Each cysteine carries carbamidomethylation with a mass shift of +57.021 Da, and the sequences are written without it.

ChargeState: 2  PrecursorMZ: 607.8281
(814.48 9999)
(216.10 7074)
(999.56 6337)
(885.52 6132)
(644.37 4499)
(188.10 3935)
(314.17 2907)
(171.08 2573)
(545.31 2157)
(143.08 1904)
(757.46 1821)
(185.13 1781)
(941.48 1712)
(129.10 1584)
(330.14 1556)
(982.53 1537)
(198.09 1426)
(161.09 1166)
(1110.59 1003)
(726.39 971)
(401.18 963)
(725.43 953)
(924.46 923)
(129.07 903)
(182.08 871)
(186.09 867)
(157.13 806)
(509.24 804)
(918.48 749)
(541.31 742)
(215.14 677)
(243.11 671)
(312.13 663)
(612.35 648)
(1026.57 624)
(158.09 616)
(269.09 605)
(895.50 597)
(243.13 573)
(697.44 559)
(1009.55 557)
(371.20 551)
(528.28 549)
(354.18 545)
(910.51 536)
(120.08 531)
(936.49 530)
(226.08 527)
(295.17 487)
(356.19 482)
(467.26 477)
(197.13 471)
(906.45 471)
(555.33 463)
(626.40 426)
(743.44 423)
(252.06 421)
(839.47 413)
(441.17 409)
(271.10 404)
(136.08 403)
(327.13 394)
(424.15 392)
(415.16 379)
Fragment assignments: y_2 = 161.09, y_5 = 545.31, y_6 = 644.37, y_7 = 757.46, y_8 = 814.48, y_9 = 885.52, y_10 = 999.56, b_2 = 216.10, b_3 = 330.14, b_4 = 401.18, b_9 = 941.48, y_2-H2O = 143.08, y_5-NH3 = 528.28, y_10-NH3 = 982.53, b_2-H2O = 198.09, b_3-H2O = 312.13, b_5-NH3 = 441.17, b_9-NH3 = 924.46, a_2 = 188.10, int AG = 129.07, int LA-CO = 157.13, int NA-CO = 158.09, int LA = 185.13, int NA = 186.09, int NAG = 243.11, int NAGI = 356.19, int VRD = 371.20
Top hit: NTNAGIVRDLAA
How sure: firm
Theoretical neutral mass: 1213.6415 Da; Precursor error: +0.1 ppm; Share of listed intensity explained: 70%; Protein: Malate dehydrogenase, mitochondrial (mdh-2, O02640); Neutral mass: 1213.642 Da

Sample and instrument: Origin (species): Caenorhabditis elegans. The sample: strain: syp-4::ha(ie29); gfp::cosa-1(meIs8); genotype: HA-tagged SYP-4, GFP-tagged COSA-1; material: meiotic nuclei from germline; time: young adult (48 hours after L1); medium: peptone-enriched nematode growth medium with E. coli OP50; treatment: bait: anti-HA antibody (SYP-4::HA); extract: anti-HA immunoprecipitation, in-gel digestion. Proteolysis was carried out with chymotrypsin.